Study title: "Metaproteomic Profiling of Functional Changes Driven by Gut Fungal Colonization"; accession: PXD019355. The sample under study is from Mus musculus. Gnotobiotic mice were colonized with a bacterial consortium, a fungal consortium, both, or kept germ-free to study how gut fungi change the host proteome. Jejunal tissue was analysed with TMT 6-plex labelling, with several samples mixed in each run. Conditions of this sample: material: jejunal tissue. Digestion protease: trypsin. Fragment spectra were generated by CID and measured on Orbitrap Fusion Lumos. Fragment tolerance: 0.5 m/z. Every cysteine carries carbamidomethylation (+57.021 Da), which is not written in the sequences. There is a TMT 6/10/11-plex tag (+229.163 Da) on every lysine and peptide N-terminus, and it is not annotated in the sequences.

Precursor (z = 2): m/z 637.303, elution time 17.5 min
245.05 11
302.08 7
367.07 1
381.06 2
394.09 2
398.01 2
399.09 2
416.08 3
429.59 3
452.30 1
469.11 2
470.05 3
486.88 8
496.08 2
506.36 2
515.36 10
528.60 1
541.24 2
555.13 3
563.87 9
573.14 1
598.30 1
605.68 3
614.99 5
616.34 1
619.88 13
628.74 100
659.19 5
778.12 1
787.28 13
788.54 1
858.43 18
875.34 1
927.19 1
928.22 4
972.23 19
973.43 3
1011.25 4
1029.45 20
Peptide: HEYQANGPE (almost certain)
Formula: C52[13C]4H81N14[15N]O19 | Theoretical neutral mass: 1272.5938 Da | Cleavage: one end was not made by the enzyme | Residues the ladder does not order: H1-E2
Peak annotations: {"1029.45": "b7", "972.23": "b6", "858.43": "b5", "787.28": "b4", "245.05": "y2", "515.36": "b7^2", "563.87": "b8^2", "302.08": "y3", "659.19": "b3", "614.99": "y6", "1011.25": "b7-H2O", "416.08": "y4", "470.05": "y5-NH3", "973.43": "b6 13C", "429.59": "b5^2", "496.08": "b2", "469.11": "y5-H2O", "399.09": "y4-NH3"}